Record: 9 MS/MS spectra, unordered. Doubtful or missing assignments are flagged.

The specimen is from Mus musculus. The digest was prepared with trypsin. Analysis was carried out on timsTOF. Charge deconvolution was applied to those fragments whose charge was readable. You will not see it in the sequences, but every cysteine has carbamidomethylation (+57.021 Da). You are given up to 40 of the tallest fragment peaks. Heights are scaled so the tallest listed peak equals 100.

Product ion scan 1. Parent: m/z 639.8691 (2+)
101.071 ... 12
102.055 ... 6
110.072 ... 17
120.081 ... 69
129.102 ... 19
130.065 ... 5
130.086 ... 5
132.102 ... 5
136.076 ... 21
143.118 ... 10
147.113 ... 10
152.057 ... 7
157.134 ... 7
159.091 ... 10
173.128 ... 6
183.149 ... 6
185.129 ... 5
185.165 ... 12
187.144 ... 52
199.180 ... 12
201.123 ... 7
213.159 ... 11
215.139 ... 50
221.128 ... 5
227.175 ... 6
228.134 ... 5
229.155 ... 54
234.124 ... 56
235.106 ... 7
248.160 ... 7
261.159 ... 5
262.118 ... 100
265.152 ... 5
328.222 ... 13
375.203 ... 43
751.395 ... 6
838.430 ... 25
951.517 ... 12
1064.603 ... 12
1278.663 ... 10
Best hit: TLLLSIFQDTK
Chance of being right: 0.99
Modified residues: none; Formula: C59H99N13O18; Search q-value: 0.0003; Protein match: ERO1-like protein beta (Ero1b, Q8R2E9); Stretches of unproven order: T1-L2, I6-D9
Ions assigned: 101.071 -> immonium Q, 120.081 -> immonium F, 129.102 -> y1-H2O, 130.086 -> y1-NH3, 147.113 -> y1, 187.144 -> a2, 215.139 -> b2, 248.160 -> y2, 328.222 -> b3, 751.395 -> y6, 838.430 -> y7, 951.517 -> y8, 1064.603 -> y9

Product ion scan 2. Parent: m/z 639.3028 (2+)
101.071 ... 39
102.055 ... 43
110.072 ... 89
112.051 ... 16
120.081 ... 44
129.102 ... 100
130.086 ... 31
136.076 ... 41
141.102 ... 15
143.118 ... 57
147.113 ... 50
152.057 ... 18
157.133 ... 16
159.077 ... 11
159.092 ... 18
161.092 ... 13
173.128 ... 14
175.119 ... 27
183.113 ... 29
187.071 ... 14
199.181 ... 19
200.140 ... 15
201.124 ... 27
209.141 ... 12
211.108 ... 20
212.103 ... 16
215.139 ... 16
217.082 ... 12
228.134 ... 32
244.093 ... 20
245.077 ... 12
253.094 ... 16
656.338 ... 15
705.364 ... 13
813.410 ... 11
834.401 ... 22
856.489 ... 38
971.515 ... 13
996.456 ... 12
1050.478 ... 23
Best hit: LNSEECADVLK
Chance of being right: 0.90
Modified residues: only the fixed ones; Formula: C52H88N14O21S; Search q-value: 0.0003; Protein match: WD repeat-containing protein 11 (Wdr11, Q8K1X1); Stretches of unproven order: L1-N2, S3-E4, C6-L10
Ions assigned: 102.055 -> immonium E, 129.102 -> y1-H2O, 130.086 -> y1-NH3, 147.113 -> y1, 200.140 -> a2, 211.108 -> b2-NH3, 228.134 -> b2, 705.364 -> y6, 834.401 -> y7, 1050.478 -> y9

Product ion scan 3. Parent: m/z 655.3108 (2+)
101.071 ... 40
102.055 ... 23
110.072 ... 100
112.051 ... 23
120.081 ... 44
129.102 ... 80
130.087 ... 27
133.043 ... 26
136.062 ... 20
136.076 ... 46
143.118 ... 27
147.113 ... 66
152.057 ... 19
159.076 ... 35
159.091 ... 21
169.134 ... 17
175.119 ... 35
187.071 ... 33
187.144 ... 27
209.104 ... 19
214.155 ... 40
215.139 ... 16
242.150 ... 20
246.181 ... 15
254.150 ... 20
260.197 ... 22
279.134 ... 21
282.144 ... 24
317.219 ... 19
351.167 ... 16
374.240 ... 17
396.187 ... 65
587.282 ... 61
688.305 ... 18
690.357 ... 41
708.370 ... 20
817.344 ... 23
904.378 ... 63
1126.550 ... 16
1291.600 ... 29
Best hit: QTCEETMLAVK
Chance of being right: 0.80
Other candidates: CRVTNGESATSK - 0.05
Ions assigned for the first candidate: 101.071 -> a1, 102.055 -> immonium E, 129.102 -> y1-H2O, 130.087 -> y1-NH3, 133.043 -> immonium C(cam), 147.113 -> y1, 246.181 -> y2, 317.219 -> y3

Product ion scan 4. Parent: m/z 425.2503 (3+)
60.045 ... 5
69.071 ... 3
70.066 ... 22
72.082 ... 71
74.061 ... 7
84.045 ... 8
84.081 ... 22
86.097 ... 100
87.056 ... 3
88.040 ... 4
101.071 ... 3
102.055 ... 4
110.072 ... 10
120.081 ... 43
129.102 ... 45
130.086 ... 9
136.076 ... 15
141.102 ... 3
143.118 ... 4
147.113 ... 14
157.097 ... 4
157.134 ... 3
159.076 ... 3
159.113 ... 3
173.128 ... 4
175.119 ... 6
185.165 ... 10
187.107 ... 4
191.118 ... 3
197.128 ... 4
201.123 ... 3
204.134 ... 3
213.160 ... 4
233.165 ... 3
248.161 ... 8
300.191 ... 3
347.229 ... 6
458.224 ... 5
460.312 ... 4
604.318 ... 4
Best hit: DKVDVASVIVTK
Chance of being right: 0.90
Modified residues: none; Formula: C56H100N14O19; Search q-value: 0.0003; Stretches of unproven order: D1-D4, V5-V8
Ions assigned: 60.045 -> immonium S, 72.082 -> immonium V, 74.061 -> y1^2, 84.081 -> immonium K-NH3, 86.097 -> immonium L/I, 88.040 -> a1, 129.102 -> y1-H2O, 130.086 -> y1-NH3, 147.113 -> y1, 159.076 -> internal AS, 159.113 -> internal SV-CO, 173.128 -> internal VT-CO, 185.165 -> internal VI-CO, 187.107 -> internal SV, 201.123 -> internal VT, 213.160 -> internal VI, 248.161 -> y2, 300.191 -> internal SVI, 347.229 -> y3, 458.224 -> b4, 460.312 -> y4

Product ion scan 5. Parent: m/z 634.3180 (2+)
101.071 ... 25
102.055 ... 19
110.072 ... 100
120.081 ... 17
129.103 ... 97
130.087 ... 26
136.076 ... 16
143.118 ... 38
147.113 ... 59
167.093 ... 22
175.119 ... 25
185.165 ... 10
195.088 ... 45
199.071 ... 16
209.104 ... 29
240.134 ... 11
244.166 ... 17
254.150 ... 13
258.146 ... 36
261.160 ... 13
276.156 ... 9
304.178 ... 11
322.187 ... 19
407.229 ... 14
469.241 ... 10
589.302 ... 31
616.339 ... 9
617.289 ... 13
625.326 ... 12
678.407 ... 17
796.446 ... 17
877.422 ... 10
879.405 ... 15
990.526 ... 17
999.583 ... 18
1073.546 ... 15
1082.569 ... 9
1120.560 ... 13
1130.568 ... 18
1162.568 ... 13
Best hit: HGPSSNVEALEK
Chance of being right: 0.90
Modified residues: none; Formula: C53H86N16O20; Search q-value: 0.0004; Protein match: Serine/threonine-protein kinase Nek3 (Nek3, Q9R0A5); Stretches of unproven order: P3-A9
Ions assigned: 102.055 -> immonium E, 110.072 -> immonium H, 129.103 -> y1-H2O, 130.087 -> y1-NH3, 147.113 -> y1, 167.093 -> a2, 195.088 -> b2, 258.146 -> y2-H2O, 276.156 -> y2, 879.405 -> b9, 1073.546 -> y10, 1130.568 -> y11

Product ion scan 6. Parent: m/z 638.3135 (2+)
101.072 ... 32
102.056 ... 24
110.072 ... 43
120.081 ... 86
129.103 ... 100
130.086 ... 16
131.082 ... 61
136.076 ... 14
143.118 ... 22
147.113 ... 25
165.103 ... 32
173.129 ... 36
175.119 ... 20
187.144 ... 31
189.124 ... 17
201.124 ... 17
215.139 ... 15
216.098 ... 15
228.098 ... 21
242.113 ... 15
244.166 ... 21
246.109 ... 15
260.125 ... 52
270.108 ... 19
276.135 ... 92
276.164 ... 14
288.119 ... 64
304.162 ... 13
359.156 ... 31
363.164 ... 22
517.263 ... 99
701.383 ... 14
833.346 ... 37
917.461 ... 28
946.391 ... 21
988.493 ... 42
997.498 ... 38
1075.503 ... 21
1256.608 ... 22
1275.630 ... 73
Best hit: TVAEQNLEDTR
Chance of being right: 0.90
Modified residues: none; Formula: C51H86N16O22; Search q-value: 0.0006; Protein match: Golgin subfamily A member 1 (Golga1, Q9CW79); Stretches of unproven order: T1-V2, A3-D9
Ions assigned: 101.072 -> immonium Q, 102.056 -> immonium E, 173.129 -> a2, 175.119 -> y1, 201.124 -> b2, 244.166 -> a3, 276.164 -> y2, 1075.503 -> y9

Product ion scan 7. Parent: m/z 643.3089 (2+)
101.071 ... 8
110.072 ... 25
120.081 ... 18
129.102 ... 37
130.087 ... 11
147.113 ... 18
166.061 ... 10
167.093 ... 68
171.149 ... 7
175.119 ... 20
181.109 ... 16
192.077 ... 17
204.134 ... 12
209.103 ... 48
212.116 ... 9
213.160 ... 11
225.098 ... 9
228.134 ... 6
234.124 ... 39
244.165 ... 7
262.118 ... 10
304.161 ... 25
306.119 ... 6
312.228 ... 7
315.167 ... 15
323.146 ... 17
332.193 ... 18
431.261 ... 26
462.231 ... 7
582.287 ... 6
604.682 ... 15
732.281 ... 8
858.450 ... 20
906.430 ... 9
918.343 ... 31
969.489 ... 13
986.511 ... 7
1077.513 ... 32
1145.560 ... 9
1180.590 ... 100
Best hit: AHPAYHNFSNK
Chance of being right: 0.60
Ions assigned: 110.072 -> immonium H, 120.081 -> immonium F, 129.102 -> y1-H2O, 130.087 -> y1-NH3, 147.113 -> y1, 181.109 -> a2, 209.103 -> b2, 1077.513 -> y9

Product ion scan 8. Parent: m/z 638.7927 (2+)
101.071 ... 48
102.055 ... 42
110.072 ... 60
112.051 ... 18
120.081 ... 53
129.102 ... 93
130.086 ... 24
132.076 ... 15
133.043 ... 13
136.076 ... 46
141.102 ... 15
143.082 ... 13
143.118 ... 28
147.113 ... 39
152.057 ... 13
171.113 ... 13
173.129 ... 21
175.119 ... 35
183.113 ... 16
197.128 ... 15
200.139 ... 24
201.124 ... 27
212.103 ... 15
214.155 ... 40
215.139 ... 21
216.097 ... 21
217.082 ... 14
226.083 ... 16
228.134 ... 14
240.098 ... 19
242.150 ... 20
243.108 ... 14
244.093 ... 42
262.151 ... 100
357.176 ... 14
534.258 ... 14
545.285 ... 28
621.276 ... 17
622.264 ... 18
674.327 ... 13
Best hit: NQSCLEPCLR
Chance of being right: 0.90
Modified residues: only the fixed ones; Formula: C50H85N17O18S2; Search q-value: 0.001; Protein match: GATOR2 complex protein WDR59 (Wdr59, Q8C0M0); Stretches of unproven order: N1-Q2, S3-L5, P7-L9
Ions assigned: 101.071 -> immonium Q, 102.055 -> immonium E, 133.043 -> immonium C(cam), 175.119 -> y1, 226.083 -> b2-NH3, 243.108 -> b2, 545.285 -> y4, 674.327 -> y5

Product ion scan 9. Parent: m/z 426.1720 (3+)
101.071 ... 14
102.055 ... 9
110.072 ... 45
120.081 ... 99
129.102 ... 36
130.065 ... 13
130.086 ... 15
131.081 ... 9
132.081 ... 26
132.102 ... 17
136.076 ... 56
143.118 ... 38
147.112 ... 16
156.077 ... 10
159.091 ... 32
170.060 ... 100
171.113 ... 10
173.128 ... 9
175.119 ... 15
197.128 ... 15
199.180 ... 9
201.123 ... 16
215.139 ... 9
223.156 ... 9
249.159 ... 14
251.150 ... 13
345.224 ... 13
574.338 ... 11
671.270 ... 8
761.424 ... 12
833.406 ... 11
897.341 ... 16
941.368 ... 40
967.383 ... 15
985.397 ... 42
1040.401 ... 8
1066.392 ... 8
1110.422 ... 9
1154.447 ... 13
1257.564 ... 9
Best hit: NCTGDCVHEGK
Chance of being right: 0.60
Ions assigned: 102.055 -> immonium E, 110.072 -> immonium H, 129.102 -> y1-H2O, 130.086 -> y1-NH3, 147.112 -> y1, 985.397 -> y9-NH3